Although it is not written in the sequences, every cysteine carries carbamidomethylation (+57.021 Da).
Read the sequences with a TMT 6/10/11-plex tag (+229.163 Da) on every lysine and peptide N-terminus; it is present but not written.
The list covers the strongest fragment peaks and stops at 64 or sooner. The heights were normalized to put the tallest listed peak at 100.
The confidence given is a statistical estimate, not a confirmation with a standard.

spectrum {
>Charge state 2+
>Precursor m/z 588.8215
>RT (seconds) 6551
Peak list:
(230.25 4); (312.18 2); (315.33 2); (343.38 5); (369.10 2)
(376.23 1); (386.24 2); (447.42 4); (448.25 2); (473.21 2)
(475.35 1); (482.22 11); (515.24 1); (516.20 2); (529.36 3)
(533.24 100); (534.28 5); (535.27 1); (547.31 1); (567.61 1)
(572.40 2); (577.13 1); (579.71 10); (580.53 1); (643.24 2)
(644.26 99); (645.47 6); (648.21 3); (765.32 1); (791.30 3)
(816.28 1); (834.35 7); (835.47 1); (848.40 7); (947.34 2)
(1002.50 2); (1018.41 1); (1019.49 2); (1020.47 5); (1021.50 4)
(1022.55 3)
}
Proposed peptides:
- LWDFGPGR - almost certain, 99%
PTMs: only the fixed ones | Precursor error: -0.5 ppm | Bonds covered: 6 of 7 | Source protein: Transducin family protein / WD-40 repeat family protein (PAPYR_3834, A0ABQ8UMS8)
Fragment assignments:
y3-NH3: 312.18
a1: 315.33
b1: 343.38
y5-NH3: 516.20
b2: 529.36
y5: 533.24
y5 M+1: 534.28
precursor-H2O++: 579.71
b3: 644.26
y6: 648.21
b4: 791.30
y7: 834.35
y7 M+1: 835.47
b5: 848.40
b7: 1002.50

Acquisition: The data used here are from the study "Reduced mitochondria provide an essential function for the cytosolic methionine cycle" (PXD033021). The sample derives from Paratrimastix pyriformis. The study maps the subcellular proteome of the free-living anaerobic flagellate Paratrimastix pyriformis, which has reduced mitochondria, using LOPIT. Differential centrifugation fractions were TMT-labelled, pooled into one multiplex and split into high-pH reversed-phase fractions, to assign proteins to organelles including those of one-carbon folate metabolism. Sample conditions: material: cells; tmt channels: differential centrifugation subcellular fractions (LOPIT). Peptides were generated by digestion with trypsin. Measured on Orbitrap Fusion (CID). MS2 resolution: low (0.5 m/z tolerance).